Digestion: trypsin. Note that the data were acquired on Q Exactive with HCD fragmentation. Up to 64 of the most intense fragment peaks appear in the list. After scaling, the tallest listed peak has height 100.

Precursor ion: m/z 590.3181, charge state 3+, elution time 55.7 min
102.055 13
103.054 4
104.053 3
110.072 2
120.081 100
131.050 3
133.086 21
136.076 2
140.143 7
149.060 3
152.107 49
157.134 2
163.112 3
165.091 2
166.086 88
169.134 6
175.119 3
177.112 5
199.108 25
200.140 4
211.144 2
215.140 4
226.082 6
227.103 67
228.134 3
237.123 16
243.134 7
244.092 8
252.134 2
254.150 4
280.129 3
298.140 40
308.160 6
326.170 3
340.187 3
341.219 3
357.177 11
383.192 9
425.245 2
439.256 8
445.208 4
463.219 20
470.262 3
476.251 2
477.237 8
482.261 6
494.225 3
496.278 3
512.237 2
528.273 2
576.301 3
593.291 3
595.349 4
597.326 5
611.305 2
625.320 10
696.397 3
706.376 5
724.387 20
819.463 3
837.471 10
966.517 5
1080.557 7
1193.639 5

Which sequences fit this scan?
LEK(cr)GEVLENLIPEAF
Chance of being right: 90%

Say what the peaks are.
* 102.06 = immonium E
* 120.08 = immonium F
* 166.09 = y1
* 199.11 = internal-PE-CO
* 200.14 = internal-NL-CO
* 211.14 = internal-IP
* 215.14 = a2
* 226.08 = internal-EN-H2O
* 227.10 = internal-PE
* 228.13 = internal-NL
* 237.12 = y2
* 243.13 = b2
* 244.09 = internal-EN
* 254.15 = internal-K(cr)G
* 280.13 = internal-PEA-H2O
* 298.14 = internal-PEA
* 308.16 = internal-EK(cr)-H2O
* 326.17 = internal-EK(cr)
* 340.19 = internal-IPE
* 341.22 = internal-NLI
* 357.18 = internal-LEN
* 383.19 = internal-EK(cr)G
* 439.26 = b3
* 445.21 = y4-H2O
* 463.22 = y4
* 470.26 = internal-LENL
* 482.26 = internal-K(cr)GEV
* 496.28 = b4
* 512.24 = internal-EK(cr)GE
* 576.30 = y5
* 597.33 = b10^2
* 625.32 = b5
* 696.40 = a6
* 706.38 = b6-H2O
* 724.39 = b6
* 819.46 = b7-H2O
* 837.47 = b7
* 966.52 = b8
* 1080.56 = b9
* 1193.64 = b10

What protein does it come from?
Protein translocase subunit SecA (secA, Q8X996), residues 54 to 68.

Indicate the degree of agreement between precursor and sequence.
Theoretical m/z 590.3171; mass error +1.7 ppm.

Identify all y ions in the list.
y1, y2, y4 and y5.

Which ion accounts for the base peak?
m/z 120.081 is immonium F: the immonium ion of phenylalanine.